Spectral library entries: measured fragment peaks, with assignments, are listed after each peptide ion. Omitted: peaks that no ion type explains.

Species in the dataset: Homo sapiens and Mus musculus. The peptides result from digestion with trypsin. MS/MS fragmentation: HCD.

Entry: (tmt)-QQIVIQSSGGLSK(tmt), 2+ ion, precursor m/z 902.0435
214.154   4 = QI-CO internal
230.169   100 = whole tag
242.150   4 = QI internal
330.233   18 = a1
341.217   5 = QIV internal
358.228   38 = b1
376.275   24 = y1
458.290   15 = a2
463.307   22 = y2
486.286   61 = b2
571.381   66 = a3
576.393   4 = y3
599.370   42 = b3
633.409   5 = y4
690.430   9 = y5
698.437   34 = b4
777.466   9 = y6
811.522   13 = b5
864.494   13 = y7
939.576   6 = b6
940.582   7 = b6 isotope
975.529   6 = y8-NH3
992.549   10 = y8
1105.631   9 = y9
1204.712   6 = y10
Posterior probability: 0.99

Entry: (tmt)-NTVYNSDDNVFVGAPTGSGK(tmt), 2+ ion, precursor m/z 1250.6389
230.170   61 = whole tag
316.217   6 = a1
344.212   26 = b1
376.275   19 = y1
417.265   18 = a2
427.250   6 = b2-H2O
433.297   20 = y2
445.260   43 = b2
516.333   18 = a3
520.329   12 = y3
526.317   7 = b3-H2O
544.328   44 = b3
577.350   22 = y4
678.398   5 = y5
679.397   9 = a4
707.390   25 = b4
757.439   5 = y6-H2O
775.448   100 = y6
821.434   16 = b5
846.484   15 = y7
885.502   2 = y8-H2O
903.506   49 = y8
908.461   4 = b6
1002.575   15 = y9
1023.490   11 = b7
1121.495   3 = b8-NH3
1138.514   17 = b8
1149.642   16 = y10
1235.534   4 = b9-NH3
1242.119   3 = precursor-NH3++
1242.615   8 = precursor-NH3++ isotope
1248.702   3 = y11
1252.560   21 = b9
1323.638   5 = a10
1334.610   4 = b10-NH3
1351.627   13 = b10
1362.743   4 = y12
1363.753   5 = y12 isotope
1481.678   3 = b11-NH3
1482.682   5 = b11-NH3 isotope
1498.701   8 = b11
1499.696   11 = b11 isotope
1597.776   2 = b12
Posterior probability: 0.99

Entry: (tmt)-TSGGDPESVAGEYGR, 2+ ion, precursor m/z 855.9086
136.075   4 = Y immonium
158.091   5 = y1-NH3
175.118   10 = y1
215.113   3 = y2-NH3
227.102   5 = PE internal
230.169   32 = whole tag
296.122   6 = PES-H2O internal
303.221   10 = a1
314.135   5 = PES internal
331.217   13 = b1
378.177   6 = y3-NH3
390.249   3 = a2
395.201   15 = y3
418.247   4 = b2
532.290   4 = b4
581.268   5 = y5
635.278   3 = y6-NH3
647.318   67 = b5
652.302   6 = y6
751.376   3 = y7
838.402   15 = y8
846.901   3 = precursor-H2O++
873.413   7 = b7
942.432   6 = b8-H2O
960.443   9 = b8
1046.490   3 = y10-H2O
1047.466   7 = y10-NH3
1059.510   4 = b9
1064.497   100 = y10
1380.592   7 = y14
Posterior probability: 0.99

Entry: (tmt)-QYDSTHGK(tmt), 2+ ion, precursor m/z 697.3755
110.070   4 = H immonium
230.168   100 = whole tag
330.231   23 = a1
358.225   40 = b1
376.271   26 = y1
433.292   52 = y2
521.285   15 = b2
570.349   33 = y3
636.312   52 = b3
671.398   8 = y4
723.344   12 = b4
758.426   45 = y5
796.392   9 = a5
806.372   7 = b5-H2O
824.391   19 = b5
873.446   14 = y6
933.455   11 = a6
961.445   12 = b6
1018.466   6 = b7
1019.463   7 = b7 isotope
Posterior probability: 0.99

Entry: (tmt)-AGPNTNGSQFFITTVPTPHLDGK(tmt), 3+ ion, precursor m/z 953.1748
110.070   22 = H immonium
120.080   37 = F immonium
230.169   100 = whole tag
376.275   38 = y1
399.737   14 = y5++
433.297   62 = y2
448.262   17 = y6++
531.303   9 = y3-NH3
548.322   30 = y3
569.321   18 = b4
661.406   36 = y4
784.411   14 = b6
798.471   13 = y5
841.430   9 = b7
895.518   33 = y6
928.466   9 = b8
1056.522   27 = b9
1093.619   47 = y8
1203.596   23 = b10
1350.673   12 = b11
Posterior probability: 0.90

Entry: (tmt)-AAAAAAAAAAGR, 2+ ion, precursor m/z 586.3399
143.081   5 = AA internal
158.092   19 = y1-NH3
175.119   40 = y1
214.118   11 = AAA internal
215.114   16 = y2-NH3
230.170   100 = whole tag
232.140   8 = y2
273.212   42 = a1
285.156   12 = AAAA internal
286.151   19 = y3-NH3
301.207   49 = b1
303.178   7 = y3
344.250   15 = a2
357.190   10 = y4-NH3
372.244   40 = b2
374.214   7 = y4
415.287   9 = a3
443.281   36 = b3
445.251   5 = y5
514.318   34 = b4
516.289   10 = y6
577.335   10 = precursor-H2O++
641.339   4 = y8-NH3
656.393   47 = b6
658.363   19 = y8
727.428   37 = b7
729.400   29 = y9
798.466   23 = b8
800.436   31 = y10
869.502   13 = b9
871.473   46 = y11
940.537   4 = b10
Posterior probability: 0.99